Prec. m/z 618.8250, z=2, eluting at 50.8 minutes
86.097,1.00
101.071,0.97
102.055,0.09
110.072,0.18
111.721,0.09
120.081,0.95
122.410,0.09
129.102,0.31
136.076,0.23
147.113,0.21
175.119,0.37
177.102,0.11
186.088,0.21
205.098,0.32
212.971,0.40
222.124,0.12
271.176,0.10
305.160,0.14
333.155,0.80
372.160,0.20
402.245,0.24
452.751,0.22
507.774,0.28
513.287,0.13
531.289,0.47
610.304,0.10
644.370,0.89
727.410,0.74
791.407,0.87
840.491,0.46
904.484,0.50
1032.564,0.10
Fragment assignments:
- y1 +R, 175.119
- y3 +NL, 402.245
- y4 +E, 531.289
- y5 +I, 644.370
- y6 +M(+15.99), 791.407
- y7 +I, 904.484
- y7^2, 452.751
- y8 +Q, 1032.564
- b2 +FG, 205.098
- b3 +Q, 333.155
- y2-NH3, 271.176
- y6-CH4SO, 727.410
- y7-CH4SO, 840.491
- y8-H2O^2, 507.774
- a2, 177.102
- a3, 305.160
- p-NH3^2, 610.304
- int GQ, 186.088
- Imm-L/I, 86.097
- Imm-Q, 101.071
- Imm-E, 102.055
- Imm-F, 120.081
Assignment: FGQIM(+15.99)IENLR - very strong
Monoisotopic mass: 1235.6332 Da
Mass error: +1.8 ppm
Explained intensity: 84%
Cleavages seen: 7 of 9
Protein match: Leucine carboxyl methyltransferase 1 (LCMT1, Q3T0H0)
Protein positions: 235-244
Protein's organism: Bos taurus

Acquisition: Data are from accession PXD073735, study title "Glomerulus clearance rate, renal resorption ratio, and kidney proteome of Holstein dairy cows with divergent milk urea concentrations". The biological source of the sample is Bos taurus. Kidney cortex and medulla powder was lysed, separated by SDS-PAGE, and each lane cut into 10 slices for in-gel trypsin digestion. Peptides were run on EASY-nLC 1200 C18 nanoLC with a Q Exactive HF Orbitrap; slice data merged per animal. Recorded for this sample: strain: German Holstein; material: kidney cortex and medulla; medium: total mixed ration, 15% crude protein. Proteolytic enzyme: trypsin. MS instrument: Q Exactive HF.